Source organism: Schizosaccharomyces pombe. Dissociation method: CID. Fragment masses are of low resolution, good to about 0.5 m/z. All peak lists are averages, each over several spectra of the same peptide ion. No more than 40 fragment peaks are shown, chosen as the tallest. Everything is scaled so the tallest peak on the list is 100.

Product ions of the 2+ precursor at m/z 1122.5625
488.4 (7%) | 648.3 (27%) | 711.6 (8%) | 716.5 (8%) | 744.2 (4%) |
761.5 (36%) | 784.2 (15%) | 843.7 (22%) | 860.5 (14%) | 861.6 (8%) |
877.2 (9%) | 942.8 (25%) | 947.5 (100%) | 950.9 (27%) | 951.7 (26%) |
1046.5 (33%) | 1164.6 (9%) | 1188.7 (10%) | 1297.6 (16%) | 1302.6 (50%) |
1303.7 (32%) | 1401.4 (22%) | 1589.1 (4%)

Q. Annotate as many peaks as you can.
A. 488.4: y4; 648.3: y5; 761.5: y6; 860.5: y7; 947.5: y8; 1046.5: y9; 1188.7: y11; 1302.6: y12; 950.9: y18^2; 744.2: b7; 1297.6: b13; 716.5: a7; 861.6: y7 iso1; 1303.7: y12 iso1

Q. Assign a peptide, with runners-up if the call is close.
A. LDDPDTSVVNAAVSVIC[+57.0215]ELAR
Match confidence: almost certain, 99%

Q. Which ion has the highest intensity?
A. Peak at m/z 947.5, assigned y8: the last 8 residues (SVICELAR), charge 1+.

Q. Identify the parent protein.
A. AP-3 complex subunit delta (apl5, Q9UTL8), residues 181 to 201.

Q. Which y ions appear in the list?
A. y4, y5, y6, y7, y8, y9, y11, y12 and y18.